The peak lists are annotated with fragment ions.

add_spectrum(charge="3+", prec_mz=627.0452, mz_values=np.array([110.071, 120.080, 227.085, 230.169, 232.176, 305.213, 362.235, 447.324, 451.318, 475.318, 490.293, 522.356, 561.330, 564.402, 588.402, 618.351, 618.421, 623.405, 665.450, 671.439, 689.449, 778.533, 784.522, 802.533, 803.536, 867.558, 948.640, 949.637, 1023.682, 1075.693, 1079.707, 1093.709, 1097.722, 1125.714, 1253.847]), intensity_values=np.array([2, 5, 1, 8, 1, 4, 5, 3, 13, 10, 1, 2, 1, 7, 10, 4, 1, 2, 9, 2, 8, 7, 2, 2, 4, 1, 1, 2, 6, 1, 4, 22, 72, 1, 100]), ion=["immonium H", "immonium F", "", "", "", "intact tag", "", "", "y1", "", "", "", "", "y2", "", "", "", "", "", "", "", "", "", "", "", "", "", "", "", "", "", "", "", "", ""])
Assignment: (tmtpro)-QLLFSDHAVLK(tmtpro)
Estimated probability: 60%
Other candidates: (tmtpro)-VAVQGDAVRDLK(tmtpro), probability 10%; something else, probability 30%
More than one peptide fits the precursor and some of the fragments.

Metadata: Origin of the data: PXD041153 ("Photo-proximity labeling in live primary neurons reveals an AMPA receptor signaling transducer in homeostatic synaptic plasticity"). Species sampled: Rattus norvegicus. Experimental condition: material: primary neurons. The proteins were cleaved with trypsin. Acquisition instrument: Orbitrap Exploris 480. Multiply charged fragments may be listed at their singly charged m/z, since the data were charge-deconvoluted.